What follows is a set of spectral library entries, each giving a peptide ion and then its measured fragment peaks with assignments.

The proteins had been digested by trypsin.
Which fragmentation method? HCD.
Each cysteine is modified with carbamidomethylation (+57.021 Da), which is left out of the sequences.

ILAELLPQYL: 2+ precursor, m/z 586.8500
84.044	69	imm. E-H2O
84.080	34	?
86.096	699	imm. L/I
87.043	20	?
87.055	20	?
88.075	185	?
89.059	74	?
90.091	21	?
91.054	64	?
91.705	36	?
101.070	69	imm. Q
110.071	19	?
115.086	148	?
119.049	42	?
120.080	219	?
129.102	37	?
130.086	20	?
132.101	126	y1
133.085	56	?
136.075	999	imm. Y
143.117	56	?
157.132	19	LA-CO internal
166.085	47	?
183.149	17	?
185.128	51	LA internal
188.069	18	?
193.096	21	?
197.128	19	?
198.123	53	PQ-CO internal
199.180	222	a2
201.086	56	AE internal
211.179	30	?
215.139	20	EL-CO internal
226.117	397	PQ internal
227.174	139	b2
243.134	36	EL internal
256.200	28	?
267.241	20	?
278.137	20	?
295.163	145	y2
295.237	28	?
298.211	31	b3
301.139	36	?
309.202	24	?
314.170	149	LAE internal
338.205	18	ELL-H2O internal
339.201	20	LPQ internal
340.257	23	?
344.157	24	?
356.217	23	ELL internal
382.231	43	?
389.179	58	PQY internal
399.257	36	a4
405.210	36	y3-H2O
409.242	24	b4-H2O
411.294	18	?
427.253	134	b4
451.288	18	?
495.316	54	?
503.246	26	y4-NH3
512.342	47	a5
520.277	52	y4
540.335	83	b5
653.414	22	b6
ID confidence: 99%

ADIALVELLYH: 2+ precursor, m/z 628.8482
87.055	65	?
87.099	161	?
88.075	159	?
91.702	59	?
101.071	70	?
102.055	54	imm. E
110.071	502	imm. H
120.080	494	?
129.102	169	?
132.080	96	?
136.075	287	imm. Y
141.065	187	?
143.117	216	?
144.076	75	?
156.076	999	y1
157.133	339	IA-CO internal
159.076	117	a2
166.086	113	?
171.112	64	?
175.118	71	?
177.102	129	?
182.081	87	?
183.148	65	?
185.128	455	IA internal
185.163	150	LV-CO internal
187.070	218	b2
196.072	71	?
199.179	124	LL-CO internal
201.123	216	DI-CO internal
211.107	54	?
213.159	87	LV internal
214.118	56	?
215.138	76	EL-CO internal
227.174	83	LL internal
229.117	277	DI internal
241.093	222	?
243.133	92	EL internal
253.189	103	?
254.148	102	?
255.132	89	?
258.107	64	?
272.159	90	a3
282.144	68	b3-H2O
284.195	86	ALV internal
298.213	74	IAL internal
300.154	868	b3
301.128	197	y2-H2O
319.139	450	y2
325.187	89	?
326.168	73	?
342.202	198	LVE internal
343.198	100	a4
356.217	79	ELL internal
368.218	53	?
371.191	322	b4
413.231	71	?
432.223	122	y3
439.253	51	?
455.284	77	LVEL internal
545.306	101	y4
656.330	53	?
674.349	58	y5
718.420	62	?
773.417	59	y6
ID confidence: 99%